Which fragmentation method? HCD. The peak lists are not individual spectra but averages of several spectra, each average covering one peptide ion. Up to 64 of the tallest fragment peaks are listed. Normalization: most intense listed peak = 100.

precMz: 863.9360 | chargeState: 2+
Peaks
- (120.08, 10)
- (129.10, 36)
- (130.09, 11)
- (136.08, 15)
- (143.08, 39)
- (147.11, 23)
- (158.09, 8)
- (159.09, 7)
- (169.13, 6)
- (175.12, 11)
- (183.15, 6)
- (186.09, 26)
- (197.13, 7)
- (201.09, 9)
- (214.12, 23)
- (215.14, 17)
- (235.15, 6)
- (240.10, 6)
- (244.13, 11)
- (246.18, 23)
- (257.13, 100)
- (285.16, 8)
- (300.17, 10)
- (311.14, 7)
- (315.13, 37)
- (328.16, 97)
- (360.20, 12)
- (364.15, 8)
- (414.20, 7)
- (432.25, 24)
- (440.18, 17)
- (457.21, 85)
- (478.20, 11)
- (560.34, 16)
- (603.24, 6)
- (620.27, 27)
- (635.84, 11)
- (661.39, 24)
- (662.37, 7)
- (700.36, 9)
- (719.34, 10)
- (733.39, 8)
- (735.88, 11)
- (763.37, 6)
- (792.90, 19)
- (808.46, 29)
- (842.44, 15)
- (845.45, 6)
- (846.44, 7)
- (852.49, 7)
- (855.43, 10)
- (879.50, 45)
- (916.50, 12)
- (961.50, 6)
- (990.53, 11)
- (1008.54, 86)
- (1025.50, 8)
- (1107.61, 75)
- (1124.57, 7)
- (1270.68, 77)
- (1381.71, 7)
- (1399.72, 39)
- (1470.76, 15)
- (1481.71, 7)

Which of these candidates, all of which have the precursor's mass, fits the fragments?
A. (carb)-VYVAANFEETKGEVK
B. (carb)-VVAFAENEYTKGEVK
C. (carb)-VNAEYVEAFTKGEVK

(carb)-VNAEYVEAFTKGEVK, listed as C.

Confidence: 99%
Interpreted peaks: 147.11 y1; 246.18 y2; 432.25 y4; 560.34 y5; 661.39 y6; 808.46 y7; 879.50 y8; 1008.54 y9; 1107.61 y10; 1270.68 y11; 635.84 y11 2+; 1399.72 y12; 700.36 y12 2+; 1470.76 y13; 735.88 y13 2+; 792.90 y14 2+; 143.08 b1; 257.13 b2; 328.16 b3; 457.21 b4; 620.27 b5; 719.34 b6; 1481.71 b13; 129.10 y1-H2O; 130.09 y1-NH3; 990.53 y9-H2O; 1381.71 y12-H2O; 240.10 b2-NH3; 311.14 b3-NH3; 440.18 b4-NH3; 603.24 b5-NH3; 300.17 a3; 855.43 precursor-NH3 2+; 158.09 int(NA-CO); 186.09 int(NA); 201.09 int(AE); 315.13 int(NAE); 364.15 int(AEY); 478.20 int(NAEY); 120.08 F immonium; 136.08 Y immonium